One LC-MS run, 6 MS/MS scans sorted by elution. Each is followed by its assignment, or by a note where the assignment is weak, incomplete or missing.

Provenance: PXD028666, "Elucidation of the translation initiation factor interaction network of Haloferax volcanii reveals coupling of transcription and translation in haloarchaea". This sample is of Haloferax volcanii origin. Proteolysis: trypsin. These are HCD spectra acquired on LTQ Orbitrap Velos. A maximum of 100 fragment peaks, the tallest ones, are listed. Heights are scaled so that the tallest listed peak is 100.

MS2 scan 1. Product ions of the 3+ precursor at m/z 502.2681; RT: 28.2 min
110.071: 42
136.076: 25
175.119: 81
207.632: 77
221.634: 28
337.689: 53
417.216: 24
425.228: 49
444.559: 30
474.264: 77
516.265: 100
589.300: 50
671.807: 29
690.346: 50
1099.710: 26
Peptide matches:
  RREPYLTDAVER | 90%
Error: +2.0 ppm
Cleavages seen: 5 of 11
Interpreted peaks: immonium Y (136.076) | y_1 (175.119) | b_3^2 (221.634) | b_3-NH3 (425.228) | y_4 (474.264) | b_8^2 (516.265) | y_5 (589.300) | y_6 (690.346)

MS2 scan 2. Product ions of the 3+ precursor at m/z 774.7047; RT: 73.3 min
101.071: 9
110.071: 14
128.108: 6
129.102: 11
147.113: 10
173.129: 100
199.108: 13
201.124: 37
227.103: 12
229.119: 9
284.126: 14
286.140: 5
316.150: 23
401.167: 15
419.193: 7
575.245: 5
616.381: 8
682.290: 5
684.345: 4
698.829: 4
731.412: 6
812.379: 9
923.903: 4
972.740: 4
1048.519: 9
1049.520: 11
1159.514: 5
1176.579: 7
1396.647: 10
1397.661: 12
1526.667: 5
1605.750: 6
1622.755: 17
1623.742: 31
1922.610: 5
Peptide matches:
  TVDLDGVPEGYQAMDDREAIK | 90%
Error: +3.3 ppm
Cleavages seen: 9 of 20
Interpreted peaks: immonium Q (101.071) | y_1-H2O (129.102) | y_1 (147.113) | a_2 (173.129) | internal PE-CO (199.108) | b_2 (201.124) | internal PE (227.103) | internal DL (229.119) | internal PEG (284.126) | internal LDG (286.140) | b_3 (316.150) | internal DLDG (401.167) | internal PEGYQ (575.245) | y_5 (616.381) | y_12^2 (698.829) | y_6 (731.412) | y_9 (1048.519) | y_9 M+1 (1049.520) | y_10 (1176.579) | y_12 (1396.647) | y_12 M+1 (1397.661) | y_14-NH3 (1605.750) | y_14 (1622.755)

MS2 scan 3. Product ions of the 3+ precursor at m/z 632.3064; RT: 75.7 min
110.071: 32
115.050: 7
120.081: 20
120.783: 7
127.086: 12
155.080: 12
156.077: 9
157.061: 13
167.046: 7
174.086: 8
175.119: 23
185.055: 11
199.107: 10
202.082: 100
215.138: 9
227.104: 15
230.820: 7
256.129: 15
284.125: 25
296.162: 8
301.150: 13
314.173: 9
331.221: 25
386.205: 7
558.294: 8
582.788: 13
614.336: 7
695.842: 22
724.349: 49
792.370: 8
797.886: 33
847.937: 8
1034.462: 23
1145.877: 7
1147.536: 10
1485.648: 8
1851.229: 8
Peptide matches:
  SNVFGPELGEFSNADRR | 90%
Error: +0.2 ppm
Cleavages seen: 7 of 16
Species: Haloferax volcanii
Interpreted peaks: immonium F (120.081) | internal GP-CO (127.086) | internal GP (155.080) | a_2 (174.086) | y_1 (175.119) | b_2-NH3 (185.055) | internal PE-CO (199.107) | b_2 (202.082) | internal PE (227.104) | b_3-NH3 (284.125) | b_3 (301.150) | y_2 (331.221) | y_10^2 (582.788) | y_12^2 (695.842) | y_13^2 (724.349) | y_14^2 (797.886) | y_9-NH3 (1034.462)

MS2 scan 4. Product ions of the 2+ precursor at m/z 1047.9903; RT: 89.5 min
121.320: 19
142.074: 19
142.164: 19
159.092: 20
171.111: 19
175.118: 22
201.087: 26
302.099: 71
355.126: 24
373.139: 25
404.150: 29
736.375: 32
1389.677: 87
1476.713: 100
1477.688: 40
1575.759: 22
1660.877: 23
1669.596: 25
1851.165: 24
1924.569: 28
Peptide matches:
  DGEAFVSPEAVQEYAQAQR | 90%
Error: +0.3 ppm
Cleavages seen: 7 of 18
Interpreted peaks: internal AV (171.111) | y_1 (175.118) | internal EA (201.087) | b_3 (302.099) | b_4-H2O (355.126) | b_4 (373.139) | y_6 (736.375) | y_12 (1389.677) | y_13 (1476.713) | y_14 (1575.759)

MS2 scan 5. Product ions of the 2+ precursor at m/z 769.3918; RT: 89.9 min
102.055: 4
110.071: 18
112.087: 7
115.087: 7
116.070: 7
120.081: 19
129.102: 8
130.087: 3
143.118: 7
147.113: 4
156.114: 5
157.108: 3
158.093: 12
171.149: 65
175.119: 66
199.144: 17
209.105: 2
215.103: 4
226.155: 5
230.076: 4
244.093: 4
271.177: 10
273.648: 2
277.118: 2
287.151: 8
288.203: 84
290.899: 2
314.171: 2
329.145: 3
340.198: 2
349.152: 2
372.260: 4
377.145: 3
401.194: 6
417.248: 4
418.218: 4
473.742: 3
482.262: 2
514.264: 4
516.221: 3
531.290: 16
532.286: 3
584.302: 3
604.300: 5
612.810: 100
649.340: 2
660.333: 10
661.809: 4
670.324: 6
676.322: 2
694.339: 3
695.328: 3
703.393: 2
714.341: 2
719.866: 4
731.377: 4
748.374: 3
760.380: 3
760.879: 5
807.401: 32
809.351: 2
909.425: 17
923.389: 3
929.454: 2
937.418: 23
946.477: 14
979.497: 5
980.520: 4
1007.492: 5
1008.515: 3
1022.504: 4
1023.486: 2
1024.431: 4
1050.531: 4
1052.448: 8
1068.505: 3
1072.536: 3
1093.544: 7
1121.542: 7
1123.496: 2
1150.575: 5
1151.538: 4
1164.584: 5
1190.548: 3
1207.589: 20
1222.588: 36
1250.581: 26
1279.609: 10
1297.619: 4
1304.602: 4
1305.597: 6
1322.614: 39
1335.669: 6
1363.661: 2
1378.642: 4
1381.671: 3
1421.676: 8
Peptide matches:
  VVDGGFRFENEIR | 99%
Error: +0.4 ppm
Cleavages seen: 10 of 12
Interpreted peaks: immonium E (102.055) | immonium R-NH3 (112.087) | immonium F (120.081) | y_1-H2O (157.108) | y_1-NH3 (158.093) | a_2 (171.149) | y_1 (175.119) | b_2 (199.144) | internal VD (215.103) | internal DGG (230.076) | internal EN (244.093) | y_2-NH3 (271.177) | internal FE (277.118) | y_2 (288.203) | b_3 (314.171) | internal VDGG (329.145) | internal DGGF (377.145) | y_3 (417.248) | internal GGFR (418.218) | y_7-NH3^2 (473.742) | y_4-NH3 (514.264) | y_4 (531.290) | y_9^2 (584.302) | y_10-NH3^2 (604.300) | y_10^2 (612.810) | y_5 (660.333) | y_11-NH3^2 (661.809) | y_11^2 (670.324) | a_7 (703.393) | y_12^2 (719.866) | b_7 (731.377) | precursor-H2O^2 (760.380) | precursor-NH3^2 (760.879) | y_6 (807.401) | y_7-NH3 (946.477) | a_9 (979.497) | b_9 (1007.492) | y_8-NH3 (1093.544) | b_10 (1121.542) | y_9-NH3 (1150.575) | y_10-NH3 (1207.589) | a_11 (1222.588) | b_11 (1250.581) | y_11-NH3 (1322.614) | a_12 (1335.669) | b_12 (1363.661) | y_12-NH3 (1421.676)

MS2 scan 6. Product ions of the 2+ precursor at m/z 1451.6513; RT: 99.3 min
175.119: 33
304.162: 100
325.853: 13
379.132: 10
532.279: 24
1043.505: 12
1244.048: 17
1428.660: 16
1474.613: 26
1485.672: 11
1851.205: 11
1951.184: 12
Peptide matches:
  SVDDAEAEAIRDSDVTVYTMSDIDER | 60%
  anything else | 40%
Interpreted peaks: y_1 (175.119) | y_2 (304.162) | y_4 (532.279) | y_18^2 (1043.505) | y_12 (1428.660) | b_14 (1474.613)